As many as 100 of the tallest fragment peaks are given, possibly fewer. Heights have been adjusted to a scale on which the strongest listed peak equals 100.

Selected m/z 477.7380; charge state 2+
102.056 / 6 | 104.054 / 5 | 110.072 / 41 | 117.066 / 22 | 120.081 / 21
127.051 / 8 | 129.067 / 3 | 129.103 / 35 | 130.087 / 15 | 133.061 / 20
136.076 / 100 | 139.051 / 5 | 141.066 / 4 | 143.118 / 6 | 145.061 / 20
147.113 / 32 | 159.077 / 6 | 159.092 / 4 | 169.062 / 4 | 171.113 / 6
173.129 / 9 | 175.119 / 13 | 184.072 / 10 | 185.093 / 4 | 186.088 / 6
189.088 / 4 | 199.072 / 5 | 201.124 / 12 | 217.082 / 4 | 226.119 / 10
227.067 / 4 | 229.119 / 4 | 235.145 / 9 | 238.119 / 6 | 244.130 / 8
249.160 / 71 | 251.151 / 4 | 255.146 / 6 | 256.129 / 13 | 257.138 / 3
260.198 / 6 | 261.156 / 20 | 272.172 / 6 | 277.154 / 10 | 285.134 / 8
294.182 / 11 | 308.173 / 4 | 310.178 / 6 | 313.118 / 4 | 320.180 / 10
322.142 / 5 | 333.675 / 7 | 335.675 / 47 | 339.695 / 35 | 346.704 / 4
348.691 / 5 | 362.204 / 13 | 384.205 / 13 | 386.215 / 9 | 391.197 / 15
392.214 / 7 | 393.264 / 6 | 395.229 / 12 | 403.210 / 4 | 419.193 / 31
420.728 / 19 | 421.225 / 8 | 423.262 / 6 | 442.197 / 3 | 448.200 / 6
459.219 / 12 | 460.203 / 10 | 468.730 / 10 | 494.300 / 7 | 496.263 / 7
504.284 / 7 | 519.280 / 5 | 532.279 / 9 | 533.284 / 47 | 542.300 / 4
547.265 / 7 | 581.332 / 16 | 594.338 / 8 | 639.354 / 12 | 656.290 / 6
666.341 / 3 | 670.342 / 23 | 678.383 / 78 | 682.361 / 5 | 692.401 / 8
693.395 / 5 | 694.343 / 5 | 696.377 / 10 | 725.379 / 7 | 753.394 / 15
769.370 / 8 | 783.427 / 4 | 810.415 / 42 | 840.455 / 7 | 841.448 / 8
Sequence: GSGGGPFTFK (prob. 0.99)
Elemental formula: C44H63N11O13 | Mass error: +0.8 ppm | Bonds covered: 8 of 9 | Source protein: DnaJ homolog subfamily C member 3 (DNAJC3, Q5ZI13) | Location: 490-499 | Organism: Gallus gallus | Measured neutral mass: 953.461 Da | Peptide ends: one end was not made by the enzyme
Fragment assignments:
ion	m/z
y1	147.113
y2	294.182
y3	395.229
y4	542.300
y5	639.354
y5++	320.180
y6	696.377
y6++	348.691
y7	753.394
y8	810.415
b2	145.061
y1-H2O	129.103
y1-NH3	130.087
y2-NH3	277.154
b2-H2O	127.051
b3-H2O	184.072
a2	117.066
prec-H2O++	468.730
Imm-F	120.081

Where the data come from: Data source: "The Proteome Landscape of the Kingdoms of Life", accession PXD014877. Sample details: organism: Gallus gallus; fraction: high-pH fraction 7. Cleavage enzyme: trypsin. Data were collected with HCD fragmentation on Q Exactive.